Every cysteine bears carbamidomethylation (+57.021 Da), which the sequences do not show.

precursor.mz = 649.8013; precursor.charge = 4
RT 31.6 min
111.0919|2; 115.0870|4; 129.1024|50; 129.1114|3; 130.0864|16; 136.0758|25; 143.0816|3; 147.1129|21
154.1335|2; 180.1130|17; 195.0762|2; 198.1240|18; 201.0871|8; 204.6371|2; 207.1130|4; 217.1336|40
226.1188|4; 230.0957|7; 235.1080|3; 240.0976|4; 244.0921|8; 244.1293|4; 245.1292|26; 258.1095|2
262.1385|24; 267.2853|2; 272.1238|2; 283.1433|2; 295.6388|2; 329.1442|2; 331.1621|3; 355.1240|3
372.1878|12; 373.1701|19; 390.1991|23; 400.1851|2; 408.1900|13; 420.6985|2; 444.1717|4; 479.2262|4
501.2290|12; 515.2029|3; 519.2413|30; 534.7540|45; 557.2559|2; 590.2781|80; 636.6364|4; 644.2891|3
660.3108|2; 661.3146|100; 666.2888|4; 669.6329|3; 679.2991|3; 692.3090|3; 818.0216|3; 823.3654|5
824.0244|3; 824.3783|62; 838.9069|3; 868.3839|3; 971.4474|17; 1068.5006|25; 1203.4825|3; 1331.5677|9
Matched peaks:
y6: 661.3146
y5: 590.2781
y7: 824.3783
y1-H2O: 129.1024
y9 2+: 534.7540
a2: 217.1336
y4: 519.2413
b2: 245.1292
Imm-Y: 136.0758
y9: 1068.5006
y2: 262.1385
y3: 390.1991
y1: 147.1129
y3-NH3: 373.1701
y8: 971.4474
y1-NH3: 130.0864
int. PFY: 408.1900
y4-H2O: 501.2290
y3-H2O: 372.1878
int. QD: 244.0921
int. AE: 201.0871
int. AA-CO: 115.0870
int. YA-CO: 207.1130
y2-H2O: 244.1293
int. AEQD: 444.1717
int. PFYA: 479.2262
int. EQ-H2O: 240.0976
y6-NH3: 644.2891
int. YA: 235.1080
int. AA: 143.0816
y6 2+: 331.1621
int. AAEQ: 400.1851
int. AAE: 272.1238
int. AEQ: 329.1442
int. EQ: 258.1095
Rank 1: FPVHDGKGDMRKCPFYAAEQDK 90%
Modified residues: only the fixed ones
Matched intensity: 85%
Bond coverage: 10 of 21

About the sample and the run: The sample was prepared from Homo sapiens. Acquired with HCD fragmentation.